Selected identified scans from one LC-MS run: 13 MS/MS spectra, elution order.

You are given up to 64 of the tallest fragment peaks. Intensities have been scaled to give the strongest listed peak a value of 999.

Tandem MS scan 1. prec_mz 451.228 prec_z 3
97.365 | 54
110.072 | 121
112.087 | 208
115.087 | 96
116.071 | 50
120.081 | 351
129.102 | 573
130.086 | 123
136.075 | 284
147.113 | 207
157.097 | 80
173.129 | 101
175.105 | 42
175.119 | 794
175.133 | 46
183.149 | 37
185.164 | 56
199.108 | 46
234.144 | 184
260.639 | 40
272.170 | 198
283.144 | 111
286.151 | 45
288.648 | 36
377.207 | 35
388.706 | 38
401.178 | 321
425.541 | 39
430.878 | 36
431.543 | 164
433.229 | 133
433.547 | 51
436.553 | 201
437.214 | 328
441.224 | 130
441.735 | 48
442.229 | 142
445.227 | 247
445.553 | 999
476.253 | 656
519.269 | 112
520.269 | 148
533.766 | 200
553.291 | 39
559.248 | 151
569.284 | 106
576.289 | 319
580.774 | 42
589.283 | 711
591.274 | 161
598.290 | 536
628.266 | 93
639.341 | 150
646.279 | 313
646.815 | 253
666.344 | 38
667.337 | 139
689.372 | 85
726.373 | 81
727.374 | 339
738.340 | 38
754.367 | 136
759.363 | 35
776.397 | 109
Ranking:
1. REDGTSIRFDR (0.99)
Peaks accounted for: precursor-NH3+++ = 445.553, y1 = 175.119, b10++ = 589.283, y8++ = 476.253, y10++ = 598.290, Imm-F = 120.081, y3 = 437.214, b3 = 401.178, y4-NH3 = 576.289, b6 = 646.279, precursor-H2O+++ = 445.227, Imm-R-NH3 = 112.087, y9++ = 533.766, b5 = 559.248, y6-NH3 = 776.397, b6-H2O = 628.266, y5-NH3 = 689.372, b2 = 286.151, b10-NH3++ = 580.774, y6-NH3++ = 388.706, y4-NH3++ = 288.648, b7 = 759.363

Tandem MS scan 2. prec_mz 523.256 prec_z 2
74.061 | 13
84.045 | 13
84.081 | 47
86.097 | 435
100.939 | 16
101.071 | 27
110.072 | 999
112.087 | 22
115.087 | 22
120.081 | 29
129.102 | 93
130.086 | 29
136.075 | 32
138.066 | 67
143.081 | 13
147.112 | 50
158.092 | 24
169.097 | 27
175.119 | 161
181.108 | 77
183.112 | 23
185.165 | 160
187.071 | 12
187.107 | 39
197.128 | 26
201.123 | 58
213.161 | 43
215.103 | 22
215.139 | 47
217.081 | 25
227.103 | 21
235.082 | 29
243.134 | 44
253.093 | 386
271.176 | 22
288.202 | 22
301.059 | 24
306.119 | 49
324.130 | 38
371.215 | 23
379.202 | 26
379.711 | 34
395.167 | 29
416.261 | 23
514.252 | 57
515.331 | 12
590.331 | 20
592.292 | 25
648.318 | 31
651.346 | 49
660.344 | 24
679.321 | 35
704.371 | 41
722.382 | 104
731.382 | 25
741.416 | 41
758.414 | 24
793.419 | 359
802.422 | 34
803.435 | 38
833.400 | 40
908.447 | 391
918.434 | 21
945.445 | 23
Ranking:
1. HDAAESFIR (0.99)
Peaks accounted for: Imm-H = 110.072, Imm-L/I = 86.097, y8 = 908.447, b2 = 253.093, y7 = 793.419, y1 = 175.119, y6 = 722.382, precursor-H2O++ = 514.252, y5 = 651.346, y6-H2O = 704.371, b3 = 324.130, b4 = 395.167, Imm-F = 120.081, b2-H2O = 235.082, internal ES = 217.081, y1-NH3 = 158.092, y2-NH3 = 271.176, y2 = 288.202, Imm-R-NH3 = 112.087, internal AA-CO = 115.087, Imm-E-H2O = 84.045, internal AA = 143.081, internal DA = 187.071

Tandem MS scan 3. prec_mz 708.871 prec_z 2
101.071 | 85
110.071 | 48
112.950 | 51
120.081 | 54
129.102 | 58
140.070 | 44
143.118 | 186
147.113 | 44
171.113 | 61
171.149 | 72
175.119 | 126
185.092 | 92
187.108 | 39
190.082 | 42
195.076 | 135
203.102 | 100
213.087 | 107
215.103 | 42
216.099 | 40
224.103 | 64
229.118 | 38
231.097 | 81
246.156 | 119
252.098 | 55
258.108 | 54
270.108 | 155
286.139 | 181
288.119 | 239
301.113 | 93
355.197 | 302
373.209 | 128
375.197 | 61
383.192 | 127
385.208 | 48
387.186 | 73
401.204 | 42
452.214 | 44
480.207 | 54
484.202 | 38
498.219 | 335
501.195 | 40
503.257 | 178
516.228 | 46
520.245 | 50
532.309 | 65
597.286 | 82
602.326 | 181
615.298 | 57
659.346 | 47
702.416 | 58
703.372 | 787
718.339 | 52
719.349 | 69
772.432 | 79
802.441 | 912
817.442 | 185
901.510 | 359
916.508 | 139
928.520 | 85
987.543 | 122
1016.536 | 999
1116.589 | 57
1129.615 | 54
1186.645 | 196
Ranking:
1. ETGIDVVTVQEAR (0.99)
Peaks accounted for: y9 = 1016.536, y7 = 802.441, y6 = 703.372, y8 = 901.510, b5-H2O = 498.219, b3 = 288.119, y11 = 1186.645, internal GI-CO = 143.118, internal GID = 286.139, y5 = 602.326, y4 = 503.257, b3-H2O = 270.108, a4 = 373.209, b4-H2O = 383.192, y1 = 175.119, y2 = 246.156, b2-H2O = 213.087, a2 = 203.102, Imm-Q = 101.071, b6-H2O = 597.286, b2 = 231.097, internal TGID = 387.186, y3 = 375.197, internal GI = 171.113, b6 = 615.298, internal QE = 258.108, y10 = 1129.615, internal GIDV = 385.208, b5 = 516.228, b4 = 401.204, internal DV = 215.103, internal DV-CO = 187.108, internal ID = 229.118

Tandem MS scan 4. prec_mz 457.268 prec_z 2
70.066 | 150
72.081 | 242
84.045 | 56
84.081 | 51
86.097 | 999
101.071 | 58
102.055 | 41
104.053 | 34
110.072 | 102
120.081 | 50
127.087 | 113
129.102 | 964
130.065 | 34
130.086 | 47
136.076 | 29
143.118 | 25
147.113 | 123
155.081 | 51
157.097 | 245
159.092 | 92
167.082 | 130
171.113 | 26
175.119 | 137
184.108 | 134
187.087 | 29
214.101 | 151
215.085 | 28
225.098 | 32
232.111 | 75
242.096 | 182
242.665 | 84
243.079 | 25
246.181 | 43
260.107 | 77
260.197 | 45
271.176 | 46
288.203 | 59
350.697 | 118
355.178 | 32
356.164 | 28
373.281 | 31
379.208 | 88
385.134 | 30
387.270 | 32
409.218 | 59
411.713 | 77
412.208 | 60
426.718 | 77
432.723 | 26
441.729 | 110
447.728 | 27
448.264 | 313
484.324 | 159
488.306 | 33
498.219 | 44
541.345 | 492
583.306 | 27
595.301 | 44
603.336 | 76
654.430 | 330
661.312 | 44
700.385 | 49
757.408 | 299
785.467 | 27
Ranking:
1. QMIGPVLR (0.99)
Peaks accounted for: Imm-L/I = 86.097, y5 = 541.345, y6 = 654.430, precursor-H2O++ = 448.264, Imm-V = 72.081, b2-H2O = 242.096, y4 = 484.324, Imm-P = 70.066, y1 = 175.119, internal GP-CO = 127.087, y4++ = 242.665, b2 = 260.107, a2 = 232.111, y2 = 288.203, a1 = 101.071, Imm-Q-NH3 = 84.045, internal GP = 155.081, y5++ = 271.176, Imm-M = 104.053, b3-H2O = 355.178, y3 = 387.270, b3-NH3 = 356.164, y7 = 785.467, internal IG = 171.113, b2-NH3 = 243.079, internal IG-CO = 143.118
Another precursor seems to contribute: GVGPDDLLK [z=2] - y1 = 147.113, b2 = 157.097, y2 = 260.197, y3 = 373.281, y4 = 488.306, y5 = 603.336, y6 = 700.385, y7 = 757.408

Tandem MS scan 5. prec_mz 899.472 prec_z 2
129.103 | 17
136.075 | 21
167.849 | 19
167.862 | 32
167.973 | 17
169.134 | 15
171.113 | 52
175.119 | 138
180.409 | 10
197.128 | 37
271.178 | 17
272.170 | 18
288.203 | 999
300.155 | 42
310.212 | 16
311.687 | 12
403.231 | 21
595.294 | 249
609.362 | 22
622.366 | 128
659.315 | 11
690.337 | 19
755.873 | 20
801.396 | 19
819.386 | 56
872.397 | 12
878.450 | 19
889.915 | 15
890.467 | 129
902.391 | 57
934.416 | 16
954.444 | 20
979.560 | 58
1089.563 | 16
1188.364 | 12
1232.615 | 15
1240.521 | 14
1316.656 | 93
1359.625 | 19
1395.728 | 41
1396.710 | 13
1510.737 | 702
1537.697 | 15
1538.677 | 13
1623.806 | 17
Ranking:
1. VPILADVRDESAEDIR (0.99)
Peaks accounted for: y2 = 288.203, b14 = 1510.737, y10++ = 595.294, y1 = 175.119, precursor-H2O++ = 890.467, b9 = 979.560, y7 = 819.386, internal LAD = 300.155, b13 = 1395.728, b2 = 197.128, b6 = 609.362, y3 = 403.231, b14++ = 755.873, y6 = 690.337, b15 = 1623.806, y2-NH3 = 271.178, y8 = 934.416, b3 = 310.212, a2 = 169.134

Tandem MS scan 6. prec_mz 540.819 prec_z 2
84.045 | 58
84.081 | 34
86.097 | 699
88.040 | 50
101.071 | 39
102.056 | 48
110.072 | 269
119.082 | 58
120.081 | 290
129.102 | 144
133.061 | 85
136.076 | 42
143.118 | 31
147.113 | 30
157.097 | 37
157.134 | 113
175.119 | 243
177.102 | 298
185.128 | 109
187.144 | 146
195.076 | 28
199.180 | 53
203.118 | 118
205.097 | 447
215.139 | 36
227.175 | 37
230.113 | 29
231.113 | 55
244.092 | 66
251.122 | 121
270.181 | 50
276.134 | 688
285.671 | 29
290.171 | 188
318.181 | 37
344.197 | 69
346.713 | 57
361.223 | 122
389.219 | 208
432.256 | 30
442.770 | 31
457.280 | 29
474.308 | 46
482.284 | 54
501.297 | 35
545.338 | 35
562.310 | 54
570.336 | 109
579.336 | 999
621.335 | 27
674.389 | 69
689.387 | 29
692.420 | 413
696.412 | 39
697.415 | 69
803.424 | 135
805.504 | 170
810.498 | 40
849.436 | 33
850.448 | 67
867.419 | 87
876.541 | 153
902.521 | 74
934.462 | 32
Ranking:
1. GFAILPGHLR (0.99)
Peaks accounted for: y5 = 579.336, Imm-L/I = 86.097, b3 = 276.134, b2 = 205.097, y6 = 692.420, a2 = 177.102, Imm-F = 120.081, Imm-H = 110.072, y1 = 175.119, b4 = 389.219, y5++ = 290.171, y7 = 805.504, y8 = 876.541, a4 = 361.223, internal AI-CO = 157.134, internal AI = 185.128, y6++ = 346.713, y4 = 482.284, y5-NH3 = 562.310, internal IL-CO = 199.180, internal IL = 227.175
Another precursor seems to contribute: FMEEILSGR [z=2] - y4 = 432.256, y5 = 545.338, y7 = 803.424, y8 = 934.462

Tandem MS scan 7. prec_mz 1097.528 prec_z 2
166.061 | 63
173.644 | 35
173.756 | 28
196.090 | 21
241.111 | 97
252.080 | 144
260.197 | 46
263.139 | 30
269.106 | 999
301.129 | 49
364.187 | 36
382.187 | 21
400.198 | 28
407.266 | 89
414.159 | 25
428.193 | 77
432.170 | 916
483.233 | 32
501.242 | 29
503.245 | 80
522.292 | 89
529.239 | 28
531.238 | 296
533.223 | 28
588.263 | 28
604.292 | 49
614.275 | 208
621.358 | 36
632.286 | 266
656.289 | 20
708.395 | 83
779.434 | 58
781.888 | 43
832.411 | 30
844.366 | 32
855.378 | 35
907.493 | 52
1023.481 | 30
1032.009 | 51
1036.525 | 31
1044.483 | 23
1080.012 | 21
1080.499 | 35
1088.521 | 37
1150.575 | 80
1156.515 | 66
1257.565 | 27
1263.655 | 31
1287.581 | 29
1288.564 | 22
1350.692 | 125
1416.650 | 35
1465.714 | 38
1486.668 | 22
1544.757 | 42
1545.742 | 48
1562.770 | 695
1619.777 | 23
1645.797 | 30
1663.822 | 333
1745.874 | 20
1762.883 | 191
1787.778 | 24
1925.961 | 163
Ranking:
1. MHYVTPDSLNEQASVDFLK (0.99)
Peaks accounted for: b2 = 269.106, b3 = 432.170, y14 = 1562.770, y15 = 1663.822, b4 = 531.238, b5 = 632.286, b5-H2O = 614.275, y16 = 1762.883, y17 = 1925.961, y12 = 1350.692, a2 = 241.111, y3 = 407.266, y4 = 522.292, y6 = 708.395, a4 = 503.245, y10 = 1150.575, y7 = 779.434, y8 = 907.493, y18++ = 1032.009, internal HY = 301.129, a5 = 604.292, y14-NH3 = 1545.742, y2 = 260.197, y14++ = 781.888, y14-H2O = 1544.757, y13 = 1465.714, precursor-H2O++ = 1088.521, internal YVT = 364.187, y5 = 621.358, b7 = 844.366, y9 = 1036.525, y11 = 1263.655, y15-H2O = 1645.797, internal YV = 263.139, y15++ = 832.411, internal HYVT = 501.242, internal HYV = 400.198, b3-H2O = 414.159, b16 = 1787.778, b9 = 1044.483, b13 = 1486.668, y16-NH3 = 1745.874, internal PDSLNE = 656.289

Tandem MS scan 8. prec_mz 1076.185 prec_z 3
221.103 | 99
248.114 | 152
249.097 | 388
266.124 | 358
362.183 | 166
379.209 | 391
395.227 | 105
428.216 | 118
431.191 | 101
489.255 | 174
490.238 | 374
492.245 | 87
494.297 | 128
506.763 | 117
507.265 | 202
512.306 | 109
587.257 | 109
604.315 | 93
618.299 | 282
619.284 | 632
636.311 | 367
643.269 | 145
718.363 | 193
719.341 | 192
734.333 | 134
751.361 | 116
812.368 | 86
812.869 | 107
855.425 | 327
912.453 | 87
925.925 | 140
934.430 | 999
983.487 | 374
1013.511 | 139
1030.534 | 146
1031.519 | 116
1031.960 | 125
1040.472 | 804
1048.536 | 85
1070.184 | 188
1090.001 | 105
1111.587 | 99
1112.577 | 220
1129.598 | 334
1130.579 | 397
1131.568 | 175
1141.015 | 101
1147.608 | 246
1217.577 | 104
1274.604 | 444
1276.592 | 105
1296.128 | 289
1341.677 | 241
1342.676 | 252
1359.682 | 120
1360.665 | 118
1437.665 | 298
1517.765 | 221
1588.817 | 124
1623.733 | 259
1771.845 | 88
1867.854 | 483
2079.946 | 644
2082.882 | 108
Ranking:
1. QHLQEPLTTVPDPFGEYGSFGAHNNAMLR (0.99)
Peaks accounted for: y17++ = 934.430, y19++ = 1040.472, y19 = 2079.946, b5-NH3 = 619.284, y17 = 1867.854, y12 = 1274.604, b10-NH3 = 1130.579, b3 = 379.209, b2-NH3 = 249.097, y9 = 983.487, b4-NH3 = 490.238, b5 = 636.311, b2 = 266.124, b10-H2O = 1129.598, y7 = 855.425, y13 = 1437.665, y24++ = 1296.128, b5-H2O = 618.299, y15 = 1623.733, b12-NH3 = 1342.676, b10 = 1147.608, b12-H2O = 1341.677, b4 = 507.265, y6 = 718.363, y13++ = 719.341, precursor-H2O+++ = 1070.184, b4-H2O = 489.255, b3-NH3 = 362.183, b2-H2O = 248.114, b9-H2O = 1030.534, internal PDPFGE = 643.269, y17-NH3++ = 925.925, y19-NH3++ = 1031.960, b12 = 1359.682, y7++ = 428.216, b9-NH3 = 1031.519, internal PLTTV = 512.306, y15++ isotope = 812.869, y20++ = 1090.001, y11 = 1217.577, internal PFGE = 431.191, y5 = 604.315, b16-H2O = 1771.845, y9++ = 492.245, y15++ = 812.368, b9 = 1048.536

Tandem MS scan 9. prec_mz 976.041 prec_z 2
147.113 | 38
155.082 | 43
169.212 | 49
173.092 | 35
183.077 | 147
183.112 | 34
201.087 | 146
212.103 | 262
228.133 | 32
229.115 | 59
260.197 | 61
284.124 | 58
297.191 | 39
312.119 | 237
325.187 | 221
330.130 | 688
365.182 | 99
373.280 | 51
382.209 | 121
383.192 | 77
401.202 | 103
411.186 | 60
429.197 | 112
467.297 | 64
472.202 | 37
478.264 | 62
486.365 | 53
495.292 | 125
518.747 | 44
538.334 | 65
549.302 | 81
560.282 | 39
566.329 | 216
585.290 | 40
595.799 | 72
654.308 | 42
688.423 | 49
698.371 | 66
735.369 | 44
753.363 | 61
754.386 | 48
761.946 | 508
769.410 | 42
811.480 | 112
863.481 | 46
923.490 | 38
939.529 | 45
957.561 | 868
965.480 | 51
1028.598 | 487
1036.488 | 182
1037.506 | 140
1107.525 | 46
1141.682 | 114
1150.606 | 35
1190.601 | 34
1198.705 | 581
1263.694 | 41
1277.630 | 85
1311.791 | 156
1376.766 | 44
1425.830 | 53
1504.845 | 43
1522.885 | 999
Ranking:
1. EAEVPNLGLAPTASDIILK (0.99)
Peaks accounted for: y15 = 1522.885, y9 = 957.561, b3 = 330.130, y12 = 1198.705, y15++ = 761.946, y10 = 1028.598, internal PN = 212.103, b3-H2O = 312.119, internal PNL = 325.187, internal PNLGLA = 566.329, y13 = 1311.791, b2-H2O = 183.077, b2 = 201.087, internal PNLGL = 495.292, internal PNLG = 382.209, y11 = 1141.682, b4 = 429.197, y16++ = 811.480, a4 = 401.202, y2 = 260.197, b4-H2O = 411.186, y14 = 1425.830, y4 = 486.365, y3 = 373.280, y6 = 688.423, b7-H2O = 735.369, internal PTASDI = 585.290, y1 = 147.113, b9 = 923.490, internal PTASD = 472.202, a2 = 173.092, internal NL = 228.133

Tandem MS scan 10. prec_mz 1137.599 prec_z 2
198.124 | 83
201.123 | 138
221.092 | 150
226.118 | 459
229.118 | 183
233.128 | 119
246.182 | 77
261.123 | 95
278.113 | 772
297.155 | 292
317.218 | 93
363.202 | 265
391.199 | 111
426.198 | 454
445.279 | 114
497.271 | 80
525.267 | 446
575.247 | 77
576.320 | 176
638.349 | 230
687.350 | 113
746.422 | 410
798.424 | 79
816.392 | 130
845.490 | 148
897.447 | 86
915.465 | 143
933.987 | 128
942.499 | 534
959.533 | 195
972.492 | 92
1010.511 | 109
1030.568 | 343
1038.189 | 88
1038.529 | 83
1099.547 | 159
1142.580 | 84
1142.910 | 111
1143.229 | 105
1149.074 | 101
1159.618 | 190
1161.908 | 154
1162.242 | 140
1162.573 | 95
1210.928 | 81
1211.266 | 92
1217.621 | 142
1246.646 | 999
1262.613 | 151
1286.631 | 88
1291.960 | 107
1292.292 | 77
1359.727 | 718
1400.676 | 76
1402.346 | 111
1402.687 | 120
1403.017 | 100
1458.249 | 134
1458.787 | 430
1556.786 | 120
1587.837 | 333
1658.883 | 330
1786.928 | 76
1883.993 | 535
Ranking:
1. GYGLPQAEVISEANVGLMQAVK (0.90)
Peaks accounted for: y12 = 1246.646, b3 = 278.113, y13 = 1359.727, y18 = 1883.993, y18++ = 942.499, internal PQ = 226.118, internal PQAE = 426.198, internal PQAEV = 525.267, y14 = 1458.787, y7 = 746.422, y10 = 1030.568, y15 = 1587.837, y16 = 1658.883, internal PQA = 297.155, a4 = 363.202, internal PQAEVI = 638.349, y9 = 959.533, y11 = 1159.618, internal EV = 229.118, y5 = 576.320, b2 = 221.092, y8 = 845.490, b9 = 915.465, internal IS = 201.123, b8 = 816.392, y18-NH3++ = 933.987, y4 = 445.279, b7 = 687.350, b4 = 391.199, y3 = 317.218, b9-H2O = 897.447, y11-NH3 = 1142.580, internal PQ-CO = 198.124, y2 = 246.182, y17 = 1786.928

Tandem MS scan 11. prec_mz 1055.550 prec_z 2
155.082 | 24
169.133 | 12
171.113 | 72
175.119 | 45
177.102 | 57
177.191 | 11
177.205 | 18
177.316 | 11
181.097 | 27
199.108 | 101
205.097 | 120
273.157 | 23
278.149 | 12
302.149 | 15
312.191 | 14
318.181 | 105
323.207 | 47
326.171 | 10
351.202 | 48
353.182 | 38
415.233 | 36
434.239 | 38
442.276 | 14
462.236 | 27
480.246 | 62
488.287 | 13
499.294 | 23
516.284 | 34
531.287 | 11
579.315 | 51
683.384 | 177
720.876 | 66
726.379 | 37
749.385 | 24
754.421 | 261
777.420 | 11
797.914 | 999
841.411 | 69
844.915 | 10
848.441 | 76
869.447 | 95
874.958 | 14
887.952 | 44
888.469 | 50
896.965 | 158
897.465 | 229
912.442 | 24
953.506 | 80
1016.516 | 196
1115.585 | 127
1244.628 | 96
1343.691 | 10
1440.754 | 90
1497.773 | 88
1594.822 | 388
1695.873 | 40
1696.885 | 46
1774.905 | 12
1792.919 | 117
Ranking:
1. GFLPTPGPVEVFDAPSGPGIR (0.99)
Peaks accounted for: y16++ = 797.914, y16 = 1594.822, y8 = 754.421, y18++ isotope = 897.465, y10 = 1016.516, y7 = 683.384, y18++ = 896.965, y11 = 1115.585, b2 = 205.097, y18 = 1792.919, b3 = 318.181, internal PT = 199.108, y12 = 1244.628, y9 = 869.447, y14 = 1440.754, y15 = 1497.773, y19++ = 953.506, y17++ = 848.441, internal GI = 171.113, y14++ = 720.876, internal PGPVE = 480.246, a2 = 177.102, internal PGPVEV = 579.315, internal PGPV = 351.202, y17 isotope = 1696.885, y1 = 175.119, y18-H2O++ = 887.952, y17 = 1695.873, internal PTPG = 353.182, b4 = 415.233, b5 = 516.284, internal PT-H2O = 181.097, internal PG = 155.082, y15++ = 749.385, y5 = 499.294, internal LPT = 312.191, y4 = 442.276, a5 = 488.287, y18-H2O = 1774.905, internal PVE = 326.171, y13 = 1343.691

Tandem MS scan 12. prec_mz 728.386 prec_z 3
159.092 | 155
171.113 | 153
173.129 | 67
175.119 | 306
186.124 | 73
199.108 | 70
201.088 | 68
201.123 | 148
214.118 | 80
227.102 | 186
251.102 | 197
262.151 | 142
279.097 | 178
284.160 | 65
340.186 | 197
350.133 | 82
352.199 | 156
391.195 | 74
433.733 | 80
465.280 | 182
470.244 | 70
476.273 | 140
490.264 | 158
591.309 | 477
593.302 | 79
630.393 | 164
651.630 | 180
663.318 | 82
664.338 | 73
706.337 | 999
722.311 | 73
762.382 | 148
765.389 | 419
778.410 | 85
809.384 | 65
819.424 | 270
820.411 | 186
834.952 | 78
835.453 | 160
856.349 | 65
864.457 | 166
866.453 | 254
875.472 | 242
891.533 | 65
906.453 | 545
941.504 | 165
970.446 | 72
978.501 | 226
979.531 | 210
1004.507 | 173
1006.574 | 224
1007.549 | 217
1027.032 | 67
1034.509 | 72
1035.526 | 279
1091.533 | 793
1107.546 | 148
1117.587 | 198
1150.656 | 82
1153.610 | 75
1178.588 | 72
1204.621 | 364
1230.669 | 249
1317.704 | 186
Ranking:
1. LGMNVLTHLLGQSIDTVESR (0.99)
Peaks accounted for: y6 = 706.337, y10 = 1091.533, y8 = 906.453, y5 = 591.309, y11 = 1204.621, y1 = 175.119, y19++ = 1035.526, y7 = 819.424, b8 = 866.453, y16-H2O++ = 875.472, b9 = 979.531, y12 = 1317.704, internal LTHL = 465.280, y17++ = 941.504, y4 = 490.264, internal LTH = 352.199, b2 = 171.113, internal SI = 201.123, y2 = 262.151, y14++ = 778.410, internal NV = 214.118, b8++ = 433.733, y15++ = 834.952, y3 = 391.195, internal NV-CO = 186.124, y9 = 1034.509, y19-NH3++ = 1027.032, internal SI-CO = 173.129

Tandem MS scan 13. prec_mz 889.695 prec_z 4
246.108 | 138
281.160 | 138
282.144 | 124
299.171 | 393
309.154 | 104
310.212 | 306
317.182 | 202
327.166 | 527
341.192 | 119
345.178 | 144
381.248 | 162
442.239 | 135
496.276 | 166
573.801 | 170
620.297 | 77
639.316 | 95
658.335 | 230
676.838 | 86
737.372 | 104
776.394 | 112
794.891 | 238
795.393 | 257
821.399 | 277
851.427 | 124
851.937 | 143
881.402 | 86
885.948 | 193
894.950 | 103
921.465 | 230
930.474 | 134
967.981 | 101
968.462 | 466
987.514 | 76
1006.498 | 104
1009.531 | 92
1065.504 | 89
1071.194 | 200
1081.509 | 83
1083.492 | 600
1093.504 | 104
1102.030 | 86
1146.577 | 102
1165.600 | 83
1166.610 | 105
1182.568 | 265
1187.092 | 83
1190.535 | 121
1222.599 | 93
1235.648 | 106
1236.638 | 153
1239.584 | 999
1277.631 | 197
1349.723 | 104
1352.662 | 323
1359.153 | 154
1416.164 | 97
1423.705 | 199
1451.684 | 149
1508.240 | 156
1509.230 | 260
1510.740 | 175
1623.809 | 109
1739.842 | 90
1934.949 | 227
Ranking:
1. GTSVPVLADGSQAAVHMPVDLSALGVDFYCITGHK (0.90)
Peaks accounted for: y11 = 1239.584, y9 = 1083.492, b4-H2O = 327.166, y8 = 968.462, y12 = 1352.662, internal PVL = 310.212, y7 = 821.399, y10 = 1182.568, y6 = 658.335, y18 = 1934.949, a4 = 317.182, y31+++ = 1071.194, y13 = 1423.705, y24-H2O++ = 1277.631, y14 = 1510.740, internal PVLAD = 496.276, internal PVLA = 381.248, y29++ = 1508.240, b14-H2O = 1236.638, y28++ = 1451.684, b4 = 345.178, b3 = 246.108, y4 = 442.239, b18-NH3++ = 851.427, y3 = 341.192, y15 = 1623.809, b13-H2O isotope = 1166.610, b16-NH3++ = 737.372, y20-NH3++ = 1093.504, y18++ = 967.981, y27++ = 1416.164, y23++ = 1222.599, y12++ = 676.838, y20++ = 1102.030, y22++ = 1187.092, b13-H2O = 1165.600, y11++ = 620.297

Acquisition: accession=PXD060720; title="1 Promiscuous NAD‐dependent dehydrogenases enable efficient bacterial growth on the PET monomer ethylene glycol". Derived from Paracoccus denitrificans SD1. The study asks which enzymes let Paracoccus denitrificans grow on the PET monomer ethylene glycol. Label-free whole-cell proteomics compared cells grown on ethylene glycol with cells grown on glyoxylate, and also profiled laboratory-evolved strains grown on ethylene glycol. Sample details: material: cells. The peptides come from proteins digested with trypsin. Which instrument and fragmentation? Orbitrap Exploris 480 and HCD.